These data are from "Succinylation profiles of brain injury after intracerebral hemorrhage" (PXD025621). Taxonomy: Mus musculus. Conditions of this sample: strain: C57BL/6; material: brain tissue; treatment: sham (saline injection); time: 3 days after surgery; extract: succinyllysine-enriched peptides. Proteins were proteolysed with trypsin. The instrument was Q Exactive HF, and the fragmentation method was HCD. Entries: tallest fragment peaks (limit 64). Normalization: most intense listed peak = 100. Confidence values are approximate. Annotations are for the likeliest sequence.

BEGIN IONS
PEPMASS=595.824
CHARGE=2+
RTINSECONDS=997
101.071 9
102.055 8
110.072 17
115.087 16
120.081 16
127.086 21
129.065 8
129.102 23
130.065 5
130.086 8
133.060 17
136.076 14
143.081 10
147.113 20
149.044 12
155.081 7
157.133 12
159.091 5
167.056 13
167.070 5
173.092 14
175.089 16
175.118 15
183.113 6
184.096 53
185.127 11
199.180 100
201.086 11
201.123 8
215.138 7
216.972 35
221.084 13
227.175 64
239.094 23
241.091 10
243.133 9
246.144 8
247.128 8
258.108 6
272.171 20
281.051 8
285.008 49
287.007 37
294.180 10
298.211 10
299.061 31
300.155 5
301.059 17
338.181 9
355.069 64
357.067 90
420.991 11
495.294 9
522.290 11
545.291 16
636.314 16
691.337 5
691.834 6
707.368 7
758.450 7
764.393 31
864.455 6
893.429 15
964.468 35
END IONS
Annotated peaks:
147.11	y1+ +K
294.18	y2+ +F
522.29	y3+ +K(+100.02)
707.37	y6+ +GGA
764.39	y7+ +G
893.43	y8+ +E
964.47	y9+ +A
227.18	b2+ +IL
298.21	b3+ +A
129.10	y1-H2O+
130.09	y1-NH3+
199.18	a2+
258.11	AEG internal
102.06	Imm-E
120.08	Imm-F
Proposed peptides:
#1 ILAEGGGAK(+100.02)FK [99%]
Modified residues: succinylation on K9
Theoretical neutral mass: 1189.6343 Da
Bonds covered: 7 of 10
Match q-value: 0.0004